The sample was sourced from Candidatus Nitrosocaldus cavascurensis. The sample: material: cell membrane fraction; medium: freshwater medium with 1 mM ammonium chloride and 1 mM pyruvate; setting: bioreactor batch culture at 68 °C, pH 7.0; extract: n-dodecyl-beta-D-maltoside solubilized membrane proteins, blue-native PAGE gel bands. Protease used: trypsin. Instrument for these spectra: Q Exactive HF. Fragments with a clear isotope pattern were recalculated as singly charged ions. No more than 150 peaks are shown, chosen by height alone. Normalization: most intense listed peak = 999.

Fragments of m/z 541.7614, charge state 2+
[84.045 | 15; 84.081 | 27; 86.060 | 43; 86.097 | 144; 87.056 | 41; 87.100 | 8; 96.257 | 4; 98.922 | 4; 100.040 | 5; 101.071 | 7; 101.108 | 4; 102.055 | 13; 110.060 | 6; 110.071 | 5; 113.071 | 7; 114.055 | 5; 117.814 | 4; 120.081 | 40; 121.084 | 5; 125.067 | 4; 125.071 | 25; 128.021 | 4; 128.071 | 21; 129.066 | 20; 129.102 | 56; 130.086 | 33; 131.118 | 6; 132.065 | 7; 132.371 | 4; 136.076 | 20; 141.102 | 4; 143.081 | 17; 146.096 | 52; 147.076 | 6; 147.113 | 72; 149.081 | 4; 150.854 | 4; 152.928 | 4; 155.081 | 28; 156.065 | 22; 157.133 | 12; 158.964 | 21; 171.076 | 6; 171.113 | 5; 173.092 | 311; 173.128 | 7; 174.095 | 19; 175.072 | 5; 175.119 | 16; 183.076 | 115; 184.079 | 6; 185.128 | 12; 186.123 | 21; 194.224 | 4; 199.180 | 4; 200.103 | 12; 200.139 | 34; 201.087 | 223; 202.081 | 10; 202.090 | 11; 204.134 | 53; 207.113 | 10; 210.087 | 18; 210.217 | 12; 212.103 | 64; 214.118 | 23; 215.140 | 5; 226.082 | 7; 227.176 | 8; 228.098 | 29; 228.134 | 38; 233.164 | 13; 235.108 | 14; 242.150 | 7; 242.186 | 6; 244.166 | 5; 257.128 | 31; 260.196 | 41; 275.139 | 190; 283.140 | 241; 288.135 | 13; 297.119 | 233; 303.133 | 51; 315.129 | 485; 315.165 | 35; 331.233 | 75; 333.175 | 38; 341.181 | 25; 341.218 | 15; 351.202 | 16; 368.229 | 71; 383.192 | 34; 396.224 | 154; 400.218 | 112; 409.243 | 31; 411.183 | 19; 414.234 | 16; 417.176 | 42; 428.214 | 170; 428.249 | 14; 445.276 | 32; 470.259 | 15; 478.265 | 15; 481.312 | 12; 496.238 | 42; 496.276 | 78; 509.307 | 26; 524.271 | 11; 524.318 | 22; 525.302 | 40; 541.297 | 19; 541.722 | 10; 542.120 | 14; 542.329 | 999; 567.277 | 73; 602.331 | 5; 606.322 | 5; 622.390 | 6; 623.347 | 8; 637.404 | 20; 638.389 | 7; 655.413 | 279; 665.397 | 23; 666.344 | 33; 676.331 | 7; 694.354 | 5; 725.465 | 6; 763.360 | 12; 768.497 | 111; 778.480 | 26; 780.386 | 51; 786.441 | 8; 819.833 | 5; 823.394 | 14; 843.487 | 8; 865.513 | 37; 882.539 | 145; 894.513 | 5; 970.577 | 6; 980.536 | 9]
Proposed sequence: [Delta:H(2)C(2)]-EFNVAYEGK (prob. 0.75); none of these (prob. 0.25)
Precursor neutral mass: 1081.508 Da
Matched peaks: 275.139 a2, 567.277 y5, 147.113 y1, 129.102 y1-H2O, 204.134 y2, 303.133 b2, 780.386 y7, 417.176 b3, 496.238 y4, 87.056 imm. N, 120.081 imm. F, 333.175 y3, 315.165 y3-H2O, 666.344 y6, 130.086 y1-NH3, 84.081 imm. K-NH3, 156.065 b1, 128.071 a1, 186.123 y2-H2O, 136.076 imm. Y, 84.045 imm. E-H2O, 102.055 imm. E, 763.360 y7-NH3, 121.084 imm. F 13C, 101.108 imm. K